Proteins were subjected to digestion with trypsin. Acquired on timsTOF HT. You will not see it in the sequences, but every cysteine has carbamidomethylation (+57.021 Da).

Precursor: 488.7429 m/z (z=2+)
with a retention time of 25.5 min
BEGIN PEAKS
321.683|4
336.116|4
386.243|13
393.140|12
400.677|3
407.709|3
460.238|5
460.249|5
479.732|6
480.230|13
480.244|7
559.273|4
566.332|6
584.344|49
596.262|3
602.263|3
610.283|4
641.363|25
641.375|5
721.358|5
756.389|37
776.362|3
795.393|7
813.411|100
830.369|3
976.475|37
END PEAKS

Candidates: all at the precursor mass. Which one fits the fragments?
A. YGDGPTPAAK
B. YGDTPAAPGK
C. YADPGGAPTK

(A)
b and y ions matched to peaks: 8 for A, 5 for B and 2 for C.

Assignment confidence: 99%
Assigned peaks: 336.116 b3 | 386.243 y4 | 393.140 b4 | 479.732 prec-H2O^2 | 480.230 prec-NH3^2 | 566.332 y6-H2O | 584.344 y6 | 641.363 y7 | 756.389 y8 | 795.393 y9-H2O | 813.411 y9 | 830.369 b9 | 976.475 prec